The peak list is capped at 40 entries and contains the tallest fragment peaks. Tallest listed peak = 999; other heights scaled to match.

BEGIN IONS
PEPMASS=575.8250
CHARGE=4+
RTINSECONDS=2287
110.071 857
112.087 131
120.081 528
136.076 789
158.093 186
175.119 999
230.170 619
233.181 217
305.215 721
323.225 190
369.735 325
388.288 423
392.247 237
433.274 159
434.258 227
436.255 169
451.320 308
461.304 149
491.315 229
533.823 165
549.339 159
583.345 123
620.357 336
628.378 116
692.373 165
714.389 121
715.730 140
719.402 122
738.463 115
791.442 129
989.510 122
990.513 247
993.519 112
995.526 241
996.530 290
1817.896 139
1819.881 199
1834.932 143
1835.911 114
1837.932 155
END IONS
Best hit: (tmtpro)-EAK(tmtpro)EYFADMK(tmtpro)R (prob. 0.90)
Modified residues: a TMTpro tag on the N-terminus, a TMTpro tag on K3 and a TMTpro tag on K10 | Molecular formula: C85[13C]21H169N19[15N]6O28S | Theoretical neutral mass: 2299.2816 Da | Error: -4.7 ppm | Share of listed intensity explained: 38% | Source protein: DNA topoisomerase 2-alpha (TOP2A, P11388) | Organism: Homo sapiens | Precursor neutral mass: 2299.271 Da | Stretches of unproven order: A2-E4, Y5-D8, M9-K10
Fragment ions: 112.09 is R-NH3 immonium, 120.08 is F immonium, 136.08 is Y immonium, 158.09 is y1-NH3, 175.12 is y1, 305.22 is tag ion, 369.74 is y3^2, 434.26 is b1, 533.82 is b4^2, 738.46 is y3

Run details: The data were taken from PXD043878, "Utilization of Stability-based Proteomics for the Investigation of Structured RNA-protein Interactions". Sample: Homo sapiens. Conditions of this sample: strain: LNCaP; material: nuclear lysate. Protease used: trypsin. Fragmentation: HCD; instrument: Orbitrap Exploris 480.